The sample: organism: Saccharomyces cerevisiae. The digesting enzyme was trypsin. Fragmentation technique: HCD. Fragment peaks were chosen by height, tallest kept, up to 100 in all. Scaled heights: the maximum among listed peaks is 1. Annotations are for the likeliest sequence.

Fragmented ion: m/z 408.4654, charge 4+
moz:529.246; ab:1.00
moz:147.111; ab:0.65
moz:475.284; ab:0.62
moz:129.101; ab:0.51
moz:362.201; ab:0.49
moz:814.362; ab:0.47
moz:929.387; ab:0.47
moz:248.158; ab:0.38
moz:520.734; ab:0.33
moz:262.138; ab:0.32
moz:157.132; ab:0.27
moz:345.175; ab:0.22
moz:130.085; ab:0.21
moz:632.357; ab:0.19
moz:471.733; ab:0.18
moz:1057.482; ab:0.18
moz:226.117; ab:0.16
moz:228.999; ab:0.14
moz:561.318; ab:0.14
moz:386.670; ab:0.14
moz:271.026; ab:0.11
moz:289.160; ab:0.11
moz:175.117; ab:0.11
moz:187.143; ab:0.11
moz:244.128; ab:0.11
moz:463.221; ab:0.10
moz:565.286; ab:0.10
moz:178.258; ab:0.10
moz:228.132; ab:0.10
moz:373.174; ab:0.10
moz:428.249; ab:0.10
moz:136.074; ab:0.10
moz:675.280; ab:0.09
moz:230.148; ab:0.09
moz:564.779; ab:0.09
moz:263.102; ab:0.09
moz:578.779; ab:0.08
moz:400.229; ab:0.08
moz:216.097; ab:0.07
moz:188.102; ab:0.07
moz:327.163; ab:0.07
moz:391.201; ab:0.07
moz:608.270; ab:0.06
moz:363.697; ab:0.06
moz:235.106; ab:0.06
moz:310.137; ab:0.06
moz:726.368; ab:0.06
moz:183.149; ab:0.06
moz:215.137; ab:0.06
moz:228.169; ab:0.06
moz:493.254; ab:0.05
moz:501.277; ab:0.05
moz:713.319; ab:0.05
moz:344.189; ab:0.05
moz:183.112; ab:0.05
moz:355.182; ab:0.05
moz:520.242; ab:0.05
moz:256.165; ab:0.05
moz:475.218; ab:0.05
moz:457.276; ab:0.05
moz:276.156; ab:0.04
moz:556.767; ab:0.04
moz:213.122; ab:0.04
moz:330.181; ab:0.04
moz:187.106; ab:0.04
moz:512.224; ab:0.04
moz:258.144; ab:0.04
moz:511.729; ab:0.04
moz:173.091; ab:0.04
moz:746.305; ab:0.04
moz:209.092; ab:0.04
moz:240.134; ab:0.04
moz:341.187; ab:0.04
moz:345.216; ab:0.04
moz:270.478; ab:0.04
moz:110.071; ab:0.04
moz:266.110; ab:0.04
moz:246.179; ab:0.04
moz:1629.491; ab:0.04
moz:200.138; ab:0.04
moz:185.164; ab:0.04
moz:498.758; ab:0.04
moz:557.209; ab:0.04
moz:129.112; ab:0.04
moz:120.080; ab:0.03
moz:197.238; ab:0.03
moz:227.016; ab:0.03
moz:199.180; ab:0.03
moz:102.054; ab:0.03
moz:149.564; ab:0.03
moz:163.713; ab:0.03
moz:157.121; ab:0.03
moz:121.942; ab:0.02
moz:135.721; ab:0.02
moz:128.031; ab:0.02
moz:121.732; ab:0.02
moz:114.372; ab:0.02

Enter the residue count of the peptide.
Residues: 14.

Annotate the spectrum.
y1-H2O = 129.101 | imm(R) = 129.112 | y1-NH3 = 130.085 | y1 = 147.111 | b3 2+ = 173.091 | internal NT-CO = 188.102 | internal LN-CO = 200.138 | internal NT = 216.097 | b2-H2O = 226.117 | internal LN = 228.132 | y2-H2O = 230.148 | b2 = 244.128 | y2 = 248.158 | b3-H2O = 327.163 | y3-H2O = 344.189 | b3 = 345.175 | b6-NH3 2+ = 355.182 | y3 = 362.201 | b6 2+ = 363.697 | internal VLNT = 428.249 | y4-H2O = 457.276 | b8-NH3 2+ = 463.221 | b8 2+ = 471.733 | y4 = 475.284 | b4 = 501.277 | b9-H2O 2+ = 520.242 | b9-NH3 2+ = 520.734 | b9 2+ = 529.246 | b10 2+ = 578.779 | b9 = 1057.482

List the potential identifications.
KDTRPQTDDVLNTK
P(correct): 0.99

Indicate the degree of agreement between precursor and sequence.
m/z calculated: 408.4653. Resulting error: +0.2 ppm.

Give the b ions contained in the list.
b2, b3, b4, b6, b8, b9 and b10.